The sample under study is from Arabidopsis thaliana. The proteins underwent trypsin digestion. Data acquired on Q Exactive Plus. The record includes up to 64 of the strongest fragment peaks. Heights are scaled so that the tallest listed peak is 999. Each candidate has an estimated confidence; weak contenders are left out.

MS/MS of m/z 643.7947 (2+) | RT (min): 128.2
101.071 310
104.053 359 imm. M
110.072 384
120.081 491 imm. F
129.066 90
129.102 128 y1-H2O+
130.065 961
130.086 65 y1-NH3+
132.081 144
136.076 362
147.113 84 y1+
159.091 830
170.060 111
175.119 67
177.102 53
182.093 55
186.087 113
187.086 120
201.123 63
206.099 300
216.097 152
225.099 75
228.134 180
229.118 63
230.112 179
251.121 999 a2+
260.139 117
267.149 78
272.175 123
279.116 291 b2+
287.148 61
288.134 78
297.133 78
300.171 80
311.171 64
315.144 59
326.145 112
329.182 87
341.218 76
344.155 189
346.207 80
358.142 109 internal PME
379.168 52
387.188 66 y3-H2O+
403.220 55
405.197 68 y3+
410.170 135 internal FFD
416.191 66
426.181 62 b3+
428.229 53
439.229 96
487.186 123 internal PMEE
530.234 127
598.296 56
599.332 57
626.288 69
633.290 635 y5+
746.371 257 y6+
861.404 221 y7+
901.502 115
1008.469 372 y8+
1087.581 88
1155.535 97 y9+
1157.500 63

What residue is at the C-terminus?
K, that is, lysine.

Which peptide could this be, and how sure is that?
MFFDLPMEEK
Match confidence: secure, 99%

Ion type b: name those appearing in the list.
b2 and b3.

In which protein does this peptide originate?
2-oxoglutarate (2OG) and Fe(II)-dependent oxygenase superfamily protein (2-OXOGLUTARATE, Q9LJ65), residues 80 to 89; number of other genes with the same peptide: 2.